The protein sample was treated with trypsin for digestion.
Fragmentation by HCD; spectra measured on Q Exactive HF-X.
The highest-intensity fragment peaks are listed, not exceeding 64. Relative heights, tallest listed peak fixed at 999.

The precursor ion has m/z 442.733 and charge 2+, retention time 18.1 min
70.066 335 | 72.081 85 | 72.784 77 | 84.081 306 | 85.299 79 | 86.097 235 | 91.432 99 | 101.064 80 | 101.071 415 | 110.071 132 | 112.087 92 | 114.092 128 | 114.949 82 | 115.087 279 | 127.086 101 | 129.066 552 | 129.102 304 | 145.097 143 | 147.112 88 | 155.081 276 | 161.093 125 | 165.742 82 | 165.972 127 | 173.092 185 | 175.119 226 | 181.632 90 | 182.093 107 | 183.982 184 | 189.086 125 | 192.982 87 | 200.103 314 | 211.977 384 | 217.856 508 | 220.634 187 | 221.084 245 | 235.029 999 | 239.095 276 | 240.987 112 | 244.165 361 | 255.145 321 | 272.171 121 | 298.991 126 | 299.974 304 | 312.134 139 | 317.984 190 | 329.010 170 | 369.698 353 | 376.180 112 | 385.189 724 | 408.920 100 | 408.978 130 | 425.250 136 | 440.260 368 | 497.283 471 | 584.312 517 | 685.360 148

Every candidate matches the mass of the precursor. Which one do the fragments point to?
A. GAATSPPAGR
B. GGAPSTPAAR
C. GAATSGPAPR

Answer C: GAATSGPAPR.

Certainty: 0.99
Annotation:
b2 129.066
y6 584.312
y5 497.283
a2 101.071
y4 440.260
y8-H2O²⁺ 369.698
immonium P 70.066
y2-NH3 255.145
b3 200.103
y1 175.119
y7 685.360
y2 272.171
b3-H2O 182.093
immonium R-NH3 112.087